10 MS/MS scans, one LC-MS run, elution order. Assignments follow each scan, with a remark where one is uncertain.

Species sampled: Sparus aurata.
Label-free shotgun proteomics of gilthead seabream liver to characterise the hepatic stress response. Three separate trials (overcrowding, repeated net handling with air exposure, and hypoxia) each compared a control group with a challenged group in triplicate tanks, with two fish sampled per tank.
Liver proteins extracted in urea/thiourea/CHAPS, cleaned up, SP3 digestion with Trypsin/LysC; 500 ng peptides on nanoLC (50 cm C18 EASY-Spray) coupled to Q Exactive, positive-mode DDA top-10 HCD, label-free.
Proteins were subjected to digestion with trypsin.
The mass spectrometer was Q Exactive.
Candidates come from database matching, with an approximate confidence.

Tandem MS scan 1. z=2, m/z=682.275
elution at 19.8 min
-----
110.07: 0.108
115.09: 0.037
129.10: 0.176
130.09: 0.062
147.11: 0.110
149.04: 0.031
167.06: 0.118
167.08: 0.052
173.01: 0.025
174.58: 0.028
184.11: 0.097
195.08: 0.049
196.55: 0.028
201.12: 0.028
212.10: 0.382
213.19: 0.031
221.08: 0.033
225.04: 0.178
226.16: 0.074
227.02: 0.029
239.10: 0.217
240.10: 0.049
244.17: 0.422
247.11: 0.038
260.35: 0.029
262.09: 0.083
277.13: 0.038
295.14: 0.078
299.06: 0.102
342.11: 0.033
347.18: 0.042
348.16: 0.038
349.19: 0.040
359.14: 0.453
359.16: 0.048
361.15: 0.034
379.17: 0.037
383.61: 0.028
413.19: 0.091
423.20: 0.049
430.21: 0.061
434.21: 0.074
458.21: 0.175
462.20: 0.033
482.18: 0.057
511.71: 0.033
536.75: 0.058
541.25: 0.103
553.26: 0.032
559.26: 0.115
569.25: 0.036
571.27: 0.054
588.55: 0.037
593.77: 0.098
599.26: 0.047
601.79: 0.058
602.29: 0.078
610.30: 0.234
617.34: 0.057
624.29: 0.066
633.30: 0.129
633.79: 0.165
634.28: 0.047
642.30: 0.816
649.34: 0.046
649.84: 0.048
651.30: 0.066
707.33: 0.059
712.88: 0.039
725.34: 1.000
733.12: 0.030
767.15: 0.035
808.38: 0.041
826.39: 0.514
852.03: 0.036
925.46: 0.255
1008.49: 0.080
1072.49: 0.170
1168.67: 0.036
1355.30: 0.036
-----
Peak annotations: no assignments
Shortlist: not identified
Neutral mass: 1362.535 Da

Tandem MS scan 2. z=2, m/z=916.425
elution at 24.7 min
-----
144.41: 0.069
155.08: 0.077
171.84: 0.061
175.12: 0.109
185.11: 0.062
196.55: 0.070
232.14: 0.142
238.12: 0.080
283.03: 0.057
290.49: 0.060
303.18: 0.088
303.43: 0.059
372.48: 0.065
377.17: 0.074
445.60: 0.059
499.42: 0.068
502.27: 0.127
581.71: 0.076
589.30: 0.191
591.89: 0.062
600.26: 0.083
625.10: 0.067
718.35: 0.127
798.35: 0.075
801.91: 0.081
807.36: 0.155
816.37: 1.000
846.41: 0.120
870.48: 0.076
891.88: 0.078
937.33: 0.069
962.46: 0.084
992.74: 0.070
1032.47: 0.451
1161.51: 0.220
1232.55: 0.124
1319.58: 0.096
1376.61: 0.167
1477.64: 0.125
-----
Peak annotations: no assignments
Shortlist: unassigned
Neutral mass: 1830.835 Da

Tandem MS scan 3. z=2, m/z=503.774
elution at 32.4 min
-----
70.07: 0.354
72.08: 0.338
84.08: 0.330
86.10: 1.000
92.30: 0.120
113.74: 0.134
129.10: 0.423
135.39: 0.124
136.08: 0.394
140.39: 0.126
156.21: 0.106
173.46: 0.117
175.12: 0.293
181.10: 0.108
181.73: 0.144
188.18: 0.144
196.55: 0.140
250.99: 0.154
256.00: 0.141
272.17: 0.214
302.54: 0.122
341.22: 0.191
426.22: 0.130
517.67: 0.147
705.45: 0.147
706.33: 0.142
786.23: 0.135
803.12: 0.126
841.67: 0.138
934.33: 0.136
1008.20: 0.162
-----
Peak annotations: no assignments
Shortlist: no confident match
Neutral mass: 1005.533 Da

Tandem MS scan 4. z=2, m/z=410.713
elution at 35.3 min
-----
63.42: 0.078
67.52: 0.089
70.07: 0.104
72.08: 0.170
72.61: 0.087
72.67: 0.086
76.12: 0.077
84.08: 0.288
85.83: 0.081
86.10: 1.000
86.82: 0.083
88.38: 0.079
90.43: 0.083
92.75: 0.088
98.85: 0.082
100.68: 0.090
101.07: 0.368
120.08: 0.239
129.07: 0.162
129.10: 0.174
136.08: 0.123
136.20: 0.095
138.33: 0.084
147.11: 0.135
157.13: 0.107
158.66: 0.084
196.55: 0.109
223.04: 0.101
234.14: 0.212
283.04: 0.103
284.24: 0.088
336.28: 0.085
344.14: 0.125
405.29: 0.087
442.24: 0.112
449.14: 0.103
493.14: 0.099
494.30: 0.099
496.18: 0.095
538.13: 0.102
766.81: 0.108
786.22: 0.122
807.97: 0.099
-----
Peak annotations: no assignments
Shortlist: unidentified
Neutral mass: 819.411 Da

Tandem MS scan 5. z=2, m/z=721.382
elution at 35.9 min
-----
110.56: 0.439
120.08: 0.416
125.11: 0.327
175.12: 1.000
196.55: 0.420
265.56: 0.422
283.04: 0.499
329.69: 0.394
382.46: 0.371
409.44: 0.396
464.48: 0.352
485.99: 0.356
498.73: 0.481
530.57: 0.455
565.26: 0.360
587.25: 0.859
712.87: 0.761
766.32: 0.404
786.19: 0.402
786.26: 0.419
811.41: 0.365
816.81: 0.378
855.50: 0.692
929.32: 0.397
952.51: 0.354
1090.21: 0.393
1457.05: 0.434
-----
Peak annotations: no assignments
Shortlist: no peptide assigned
Neutral mass: 1440.749 Da

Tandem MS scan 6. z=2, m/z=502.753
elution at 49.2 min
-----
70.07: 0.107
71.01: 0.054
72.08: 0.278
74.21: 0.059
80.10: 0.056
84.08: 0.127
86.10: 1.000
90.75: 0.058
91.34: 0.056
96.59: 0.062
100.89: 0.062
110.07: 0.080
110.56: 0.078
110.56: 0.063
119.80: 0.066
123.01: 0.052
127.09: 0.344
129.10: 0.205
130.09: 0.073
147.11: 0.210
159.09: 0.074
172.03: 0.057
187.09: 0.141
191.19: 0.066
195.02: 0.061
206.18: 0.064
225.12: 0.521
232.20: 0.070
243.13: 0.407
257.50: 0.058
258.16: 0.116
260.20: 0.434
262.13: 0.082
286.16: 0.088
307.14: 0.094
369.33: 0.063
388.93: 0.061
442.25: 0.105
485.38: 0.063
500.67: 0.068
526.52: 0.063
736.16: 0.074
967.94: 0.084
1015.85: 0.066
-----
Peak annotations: no assignments
Shortlist: none found
Neutral mass: 1003.491 Da

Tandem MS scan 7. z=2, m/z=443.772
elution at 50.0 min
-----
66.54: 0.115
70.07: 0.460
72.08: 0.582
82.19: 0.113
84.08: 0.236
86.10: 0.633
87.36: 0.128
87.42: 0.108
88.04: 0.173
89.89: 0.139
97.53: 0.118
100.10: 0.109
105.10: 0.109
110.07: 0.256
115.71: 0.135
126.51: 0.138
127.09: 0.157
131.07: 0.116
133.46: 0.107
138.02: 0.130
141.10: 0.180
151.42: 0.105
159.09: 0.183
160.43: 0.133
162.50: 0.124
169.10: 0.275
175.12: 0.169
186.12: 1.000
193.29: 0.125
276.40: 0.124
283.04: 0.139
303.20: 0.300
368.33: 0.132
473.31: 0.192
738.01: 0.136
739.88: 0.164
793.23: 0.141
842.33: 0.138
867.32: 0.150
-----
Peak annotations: no assignments
Shortlist: unidentified
Neutral mass: 885.529 Da

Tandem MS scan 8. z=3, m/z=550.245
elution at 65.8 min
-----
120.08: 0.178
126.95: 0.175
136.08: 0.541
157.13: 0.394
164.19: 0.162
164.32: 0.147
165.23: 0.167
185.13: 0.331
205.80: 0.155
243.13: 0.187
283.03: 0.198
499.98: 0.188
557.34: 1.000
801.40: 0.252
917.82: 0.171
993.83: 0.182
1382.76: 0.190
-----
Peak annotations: 243.13 b2
Shortlist: {"LEQEEQQEEEETK": "unlikely"}
Neutral mass: 1647.713 Da

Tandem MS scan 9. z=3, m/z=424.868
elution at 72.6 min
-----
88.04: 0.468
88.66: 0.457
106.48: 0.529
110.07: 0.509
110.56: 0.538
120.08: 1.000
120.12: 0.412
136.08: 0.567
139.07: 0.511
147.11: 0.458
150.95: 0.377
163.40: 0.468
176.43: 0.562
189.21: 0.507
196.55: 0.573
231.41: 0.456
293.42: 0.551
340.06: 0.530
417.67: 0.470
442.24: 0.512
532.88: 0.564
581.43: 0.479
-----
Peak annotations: no assignments
Shortlist: no reliable match
Neutral mass: 1271.582 Da

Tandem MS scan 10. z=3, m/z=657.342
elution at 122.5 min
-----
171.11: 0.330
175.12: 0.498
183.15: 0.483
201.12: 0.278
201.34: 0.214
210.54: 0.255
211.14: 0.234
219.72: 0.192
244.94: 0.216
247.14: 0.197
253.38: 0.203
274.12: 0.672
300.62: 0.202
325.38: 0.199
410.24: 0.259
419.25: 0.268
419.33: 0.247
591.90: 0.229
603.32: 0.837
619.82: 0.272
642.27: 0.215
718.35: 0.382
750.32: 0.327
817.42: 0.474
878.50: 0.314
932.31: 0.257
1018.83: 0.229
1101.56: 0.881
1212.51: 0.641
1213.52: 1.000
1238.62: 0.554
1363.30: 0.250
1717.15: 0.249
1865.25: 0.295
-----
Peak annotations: 175.12 y1; 603.32 y4; 718.35 y5; 817.42 y6; 1101.56 y9; 1238.62 y10; 619.82 y10++; 171.11 a2
Shortlist: {"TPLSLGYHGNIVDLWER": "probable"}
Neutral mass: 1969.004 Da